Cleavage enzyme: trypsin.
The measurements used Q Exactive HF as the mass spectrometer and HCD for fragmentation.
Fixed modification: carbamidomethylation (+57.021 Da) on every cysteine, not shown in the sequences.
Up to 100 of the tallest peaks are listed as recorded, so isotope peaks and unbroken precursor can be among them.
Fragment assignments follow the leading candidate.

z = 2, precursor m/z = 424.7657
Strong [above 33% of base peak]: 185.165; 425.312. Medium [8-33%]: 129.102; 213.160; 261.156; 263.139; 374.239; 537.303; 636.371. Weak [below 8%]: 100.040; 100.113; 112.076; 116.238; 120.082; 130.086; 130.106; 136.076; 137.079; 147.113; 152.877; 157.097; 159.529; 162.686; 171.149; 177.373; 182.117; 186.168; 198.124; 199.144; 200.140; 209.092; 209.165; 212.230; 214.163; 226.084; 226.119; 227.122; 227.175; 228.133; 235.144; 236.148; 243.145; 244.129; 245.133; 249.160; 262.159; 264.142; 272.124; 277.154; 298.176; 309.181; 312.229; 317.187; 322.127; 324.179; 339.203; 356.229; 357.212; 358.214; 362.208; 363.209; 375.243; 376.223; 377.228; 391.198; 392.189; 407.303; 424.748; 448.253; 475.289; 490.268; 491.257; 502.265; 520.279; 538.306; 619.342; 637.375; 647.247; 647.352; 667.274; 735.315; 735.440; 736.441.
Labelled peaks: y1 (147.113) | y2 (261.156) | y3 (374.239) | y4 (537.303) | y5 (636.371) | y6 (735.440) | b2 (213.160) | b3 (312.229) | b4 (475.289) | y1-H2O (129.102) | y1-NH3 (130.086) | y2-H2O (243.145) | y2-NH3 (244.129) | y3-H2O (356.229) | y3-NH3 (357.212) | y4-NH3 (520.279) | y5-NH3 (619.342) | a2 (185.165) | int VV-CO (171.149) | int VV (199.144) | int LN-CO (200.140) | int LN (228.133) | int VY-CO (235.144) | int YL-CO (249.160) | int VY (263.139) | int YL (277.154) | int VVY (362.208) | int VYL (376.223) | int YLN (391.198) | int VYLN (490.268) | imm. Y (136.076) | y1-H2O iso1 (130.106) | imm. Y iso1 (137.079) | a2 iso1 (186.168) | b2 iso1 (214.163) | int VY-CO iso1 (236.148) | y2-NH3 iso1 (245.133) | y2 iso1 (262.159) | int VY iso1 (264.142) | y3-NH3 iso1 (358.214) | int VVY iso1 (363.209) | y3 iso1 (375.243) | int VYL iso1 (377.228) | y4 iso1 (538.306) | y5 iso1 (637.375) | y6 iso1 (736.441)
Rank 1: IVVYLNK, 99%
PTMs: none
Mass error: +0.1 ppm
Cleavages seen: 6 of 6
Measured neutral mass: 847.517 Da
Termini: one end was not made by the enzyme
Residues whose order the peaks leave open: none